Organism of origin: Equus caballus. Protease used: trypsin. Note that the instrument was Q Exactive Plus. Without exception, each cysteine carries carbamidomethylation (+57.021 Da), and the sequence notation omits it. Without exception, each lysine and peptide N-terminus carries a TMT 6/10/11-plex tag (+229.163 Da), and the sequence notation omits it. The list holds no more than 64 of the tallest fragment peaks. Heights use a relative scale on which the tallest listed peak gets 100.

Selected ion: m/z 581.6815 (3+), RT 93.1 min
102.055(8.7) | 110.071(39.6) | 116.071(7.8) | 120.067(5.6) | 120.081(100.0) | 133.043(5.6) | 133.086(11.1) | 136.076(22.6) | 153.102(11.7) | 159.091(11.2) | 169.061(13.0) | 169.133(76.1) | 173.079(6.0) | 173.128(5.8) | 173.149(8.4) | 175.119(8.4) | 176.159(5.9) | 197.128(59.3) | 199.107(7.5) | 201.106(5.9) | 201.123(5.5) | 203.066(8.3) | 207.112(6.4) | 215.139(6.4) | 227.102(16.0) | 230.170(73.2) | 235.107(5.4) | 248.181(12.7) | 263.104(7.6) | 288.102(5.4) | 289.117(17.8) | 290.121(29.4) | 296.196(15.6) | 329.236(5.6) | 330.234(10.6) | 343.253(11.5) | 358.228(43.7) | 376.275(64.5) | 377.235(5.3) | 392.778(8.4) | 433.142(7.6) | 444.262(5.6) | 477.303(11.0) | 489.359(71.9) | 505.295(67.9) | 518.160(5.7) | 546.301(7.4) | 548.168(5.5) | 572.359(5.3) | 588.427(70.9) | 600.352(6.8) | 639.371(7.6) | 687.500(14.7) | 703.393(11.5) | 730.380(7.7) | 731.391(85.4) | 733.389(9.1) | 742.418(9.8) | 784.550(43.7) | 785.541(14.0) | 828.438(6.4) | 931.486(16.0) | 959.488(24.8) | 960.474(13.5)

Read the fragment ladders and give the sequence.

Given a precursor m/z of 581.6815 and a charge of 3+, the neutral mass equals 1742.023 Da.

y series from the C-terminal end, starting value H2O + H+ (19.018):
y1 376.275: +357.257 = K(+229.16)
y2 489.359: +113.084 = L/I
y3 588.427: +99.068 = V
y4 687.500: +99.073 = V
y5 784.550: +97.050 = P
From: last y ion; to: whole peptide (MH+); difference: 958.48 = an unread stretch

The b-ion series, read from the N-terminus, with a start of 1.007 (one proton):
b1 358.228: +357.221 = Q with the terminal +229.16
b2 505.295: +147.067 = F
b4 731.391: +226.096 = maybe E + P; order not shown
b5 828.438: +97.047 = P
b6 959.488: +131.050 = M

What the steps support is QF[226.096 Da]PMPVVLK; they leave the rest open. L = Leu or Ile.

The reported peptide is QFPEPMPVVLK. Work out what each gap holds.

The gap of 226.096 is PE, calculated 226.095.
Calculated mass 1742.021 Da; observed 1742.023 Da.

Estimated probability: 99%
Fragment ions:
376.275: y1
489.359: y2
588.427: y3
687.500: y4
784.550: y5
392.778: y5(2+)
358.228: b1
505.295: b2
731.391: b4
828.438: b5
959.488: b6
330.234: a1
477.303: a2
703.393: a4
931.486: a6
169.133: internal-PV-28
197.128: internal-PV
199.107: internal-PE-28
227.102: internal-PE
296.196: internal-PVV
102.055: imm. E
120.081: imm. F
230.170: whole tag